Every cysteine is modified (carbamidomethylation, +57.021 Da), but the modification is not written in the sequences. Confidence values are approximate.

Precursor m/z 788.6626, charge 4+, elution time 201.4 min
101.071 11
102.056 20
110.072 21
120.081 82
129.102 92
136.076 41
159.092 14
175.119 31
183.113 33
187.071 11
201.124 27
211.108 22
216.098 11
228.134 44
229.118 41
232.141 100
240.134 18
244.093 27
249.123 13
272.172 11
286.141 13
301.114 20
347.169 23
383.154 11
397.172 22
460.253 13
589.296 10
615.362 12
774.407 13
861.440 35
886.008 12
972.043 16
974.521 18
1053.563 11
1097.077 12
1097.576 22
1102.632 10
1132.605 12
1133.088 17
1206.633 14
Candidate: LNEGVVEFASYGDLKNAIEKLSGKEIN(+0.98)GR
How sure: 99%
Mods: deamidation on N27; Elemental formula: C138H223N37O47; Monoisotopic mass: 3150.6197 Da; Observed mass: 3150.621 Da; Residues the ladder does not order: L1-N2, E3-F8, G12-D13, L14-E19, G23-K24
Matched peaks:
E immonium	102.056
F immonium	120.081
Y immonium	136.076
y1	175.119
int LS-H2O	183.113
int EG	187.071
int LS	201.124
b2-NH3	211.108
int NE-CO	216.098
b2	228.134
int VE	229.118
y2	232.141
int NE	244.093
y5-H2O^2	286.141
int NEG	301.114
y3	347.169
b4-NH3	397.172
y4	460.253
y5	589.296
y7	774.407
y8	861.440
y16^2	886.008
y18^2	972.043
y9	974.521
y19^2	1053.563
y20^2	1097.077
y20^2 isotope	1097.576
y10	1102.632
y21^2	1132.605

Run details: Species of origin: Homo sapiens. Conditions of this sample: material: peripheral blood mononuclear cells; treatment: inflammatory stimulation plus dexamethasone; extract: nuclear proteins; method: Q Exactive LC-MS/MS. Proteins were digested with trypsin. Ion dissociation was performed by HCD.